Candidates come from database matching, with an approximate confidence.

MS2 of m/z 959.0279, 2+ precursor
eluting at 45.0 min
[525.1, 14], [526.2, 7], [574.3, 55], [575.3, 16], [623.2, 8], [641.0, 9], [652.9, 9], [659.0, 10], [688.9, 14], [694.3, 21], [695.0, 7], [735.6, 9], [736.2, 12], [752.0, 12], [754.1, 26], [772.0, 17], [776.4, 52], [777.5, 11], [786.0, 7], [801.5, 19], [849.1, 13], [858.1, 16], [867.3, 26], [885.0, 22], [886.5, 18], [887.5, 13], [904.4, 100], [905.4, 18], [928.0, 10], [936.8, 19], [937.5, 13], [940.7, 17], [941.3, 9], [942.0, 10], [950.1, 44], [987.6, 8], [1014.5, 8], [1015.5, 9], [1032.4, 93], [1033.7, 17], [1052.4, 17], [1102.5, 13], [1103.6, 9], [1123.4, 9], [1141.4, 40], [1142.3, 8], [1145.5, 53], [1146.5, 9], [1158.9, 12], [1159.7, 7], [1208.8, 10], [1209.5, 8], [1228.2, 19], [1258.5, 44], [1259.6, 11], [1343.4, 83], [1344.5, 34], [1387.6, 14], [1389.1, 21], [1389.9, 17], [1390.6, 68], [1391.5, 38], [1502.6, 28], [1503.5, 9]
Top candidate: TTLVDELLKQSDTLNAR
Confidence: very strong
Chemical formula: C81H141N23O30; Theoretical neutral mass: 1916.0215 Da; Error: +10.3 ppm; Backbone bonds with an ion: 10 of 16; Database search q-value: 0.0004; Organism: Trichococcus patagoniensis; Measured neutral mass: 1916.041 Da; Stretches of unproven order: S11-D12, T13-R17
Fragment ions:
574.3 → y5
575.3 → y5 isotope
641.0 → b6-18
659.0 → b6
694.3 → y12^2+
752.0 → y13^2+
754.1 → b7-18
776.4 → y7
777.5 → y7 isotope
801.5 → y14^2+
858.1 → y15^2+
867.3 → b8-18
904.4 → y8
905.4 → y8 isotope
950.1 → prec-18^2+
1014.5 → y9-18
1032.4 → y9
1123.4 → b10-18
1141.4 → b10
1142.3 → b10 isotope
1145.5 → y10
1146.5 → y10 isotope
1258.5 → y11
1259.6 → y11 isotope
1343.4 → b12
1344.5 → b12 isotope
1387.6 → y12
1502.6 → y13
1503.5 → y13 isotope

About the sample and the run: The sample under study is from Trichococcus patagoniensis. Sample conditions: strain: DSM 18806T; material: cells; treatment: growth at 0 °C; extract: French press lysate, in-gel tryptic digest; fraction: gel slice b. enzyme=trypsin. Mass spectrometer: LTQ Orbitrap. Fragmentation method: CID. The fragment scans are low resolution (about ±0.5 m/z).